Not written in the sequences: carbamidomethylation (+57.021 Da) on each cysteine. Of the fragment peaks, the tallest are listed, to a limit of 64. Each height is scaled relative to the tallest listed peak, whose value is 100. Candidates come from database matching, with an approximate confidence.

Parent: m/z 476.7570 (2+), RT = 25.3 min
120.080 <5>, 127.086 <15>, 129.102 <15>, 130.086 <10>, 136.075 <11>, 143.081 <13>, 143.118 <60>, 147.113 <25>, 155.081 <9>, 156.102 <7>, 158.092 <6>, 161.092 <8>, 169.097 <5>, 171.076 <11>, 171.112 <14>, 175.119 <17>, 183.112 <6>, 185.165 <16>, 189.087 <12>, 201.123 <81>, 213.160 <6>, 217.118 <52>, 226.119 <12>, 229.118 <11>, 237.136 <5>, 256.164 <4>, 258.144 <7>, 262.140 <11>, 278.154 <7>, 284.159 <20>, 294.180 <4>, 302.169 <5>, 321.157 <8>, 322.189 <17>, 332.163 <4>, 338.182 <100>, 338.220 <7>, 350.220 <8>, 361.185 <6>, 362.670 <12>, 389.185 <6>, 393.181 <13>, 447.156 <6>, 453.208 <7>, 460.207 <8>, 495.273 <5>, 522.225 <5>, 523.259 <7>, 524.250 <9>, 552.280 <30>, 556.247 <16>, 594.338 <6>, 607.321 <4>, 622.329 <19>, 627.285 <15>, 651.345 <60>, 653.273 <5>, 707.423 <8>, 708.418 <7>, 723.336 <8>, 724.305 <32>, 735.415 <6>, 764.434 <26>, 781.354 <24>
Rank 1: STIVVDYR, confident
Calculated monoisotopic mass: 951.5025 Da
Explained intensity: 33%
Bonds covered: 6 of 7
Peaks accounted for: 338.182: y2 | 651.345: y5 | 552.280: y4 | 764.434: y6 | 284.159: b3-18 | 175.119: y1 | 189.087: b2 | 136.075: Imm-Y | 171.076: b2-18 | 321.157: y2-17 | 161.092: a2 | 453.208: y3 | 158.092: y1-17 | 302.169: b3

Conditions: Digestion of the proteins employed trypsin. For these measurements the instrument was Q Exactive HF and fragmentation was done by HCD.